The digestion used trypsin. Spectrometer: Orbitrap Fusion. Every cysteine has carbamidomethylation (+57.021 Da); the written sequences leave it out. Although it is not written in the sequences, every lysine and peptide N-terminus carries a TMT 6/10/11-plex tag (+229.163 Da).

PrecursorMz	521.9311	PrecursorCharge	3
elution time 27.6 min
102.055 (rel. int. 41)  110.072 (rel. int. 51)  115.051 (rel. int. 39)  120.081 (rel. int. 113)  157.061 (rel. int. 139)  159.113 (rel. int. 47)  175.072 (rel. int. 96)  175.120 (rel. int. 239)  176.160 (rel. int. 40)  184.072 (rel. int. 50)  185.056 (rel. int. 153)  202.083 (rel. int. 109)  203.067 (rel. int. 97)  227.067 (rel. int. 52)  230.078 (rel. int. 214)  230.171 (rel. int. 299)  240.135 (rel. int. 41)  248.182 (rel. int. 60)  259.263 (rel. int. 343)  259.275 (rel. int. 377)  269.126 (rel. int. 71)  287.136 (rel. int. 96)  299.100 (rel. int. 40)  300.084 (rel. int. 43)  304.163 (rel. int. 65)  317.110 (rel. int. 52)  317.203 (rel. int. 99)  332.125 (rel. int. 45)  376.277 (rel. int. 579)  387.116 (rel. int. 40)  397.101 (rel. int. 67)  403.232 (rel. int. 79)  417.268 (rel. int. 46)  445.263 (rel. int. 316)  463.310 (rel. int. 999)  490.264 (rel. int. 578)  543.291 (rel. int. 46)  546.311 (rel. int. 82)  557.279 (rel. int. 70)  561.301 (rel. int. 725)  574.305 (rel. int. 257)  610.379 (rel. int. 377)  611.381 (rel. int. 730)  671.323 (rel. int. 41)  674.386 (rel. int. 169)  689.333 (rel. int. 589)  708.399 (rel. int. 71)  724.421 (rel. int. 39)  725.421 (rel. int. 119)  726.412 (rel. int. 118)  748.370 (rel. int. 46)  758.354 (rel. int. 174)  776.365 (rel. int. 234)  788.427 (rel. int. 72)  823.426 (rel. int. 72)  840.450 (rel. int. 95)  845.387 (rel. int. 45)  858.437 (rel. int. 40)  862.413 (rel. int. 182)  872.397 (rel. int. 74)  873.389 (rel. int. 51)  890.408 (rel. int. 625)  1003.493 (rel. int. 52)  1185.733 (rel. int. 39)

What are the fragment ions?
y(1) +R (175.120), y(2) +E (304.163), y(3) +V (403.232), y(4) +S (490.264), y(5) +A (561.301), y(6) +L (674.386), y(7) +N (788.427), b(1) +S (317.203), b(2) +Q (445.263), b(3) +E (574.305), b(4) +D (689.333), b(5) +S (776.365), b(6) +N (890.408), b(7) +L (1003.493), y(2)-NH3 (287.136), y(5)-H2O (543.291), y(8)-NH3 (858.437), b(3)-NH3 (557.279), b(4)-H2O (671.323), b(5)-H2O (758.354), b(6)-H2O (872.397), b(6)-NH3 (873.389), a(2) (417.268), a(3) (546.311), a(5) (748.370), a(6) (862.413), internal-DS-CO (175.072), internal-SN-H2O (184.072), internal-DS-H2O (185.056), internal-SN (202.083), internal-DS (203.067), internal-DSN-H2O (299.100), internal-DSN (317.110), Imm-E (102.055), cleaved tag (230.171)

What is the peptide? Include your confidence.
{"SQEDSNLASVER": "99%"}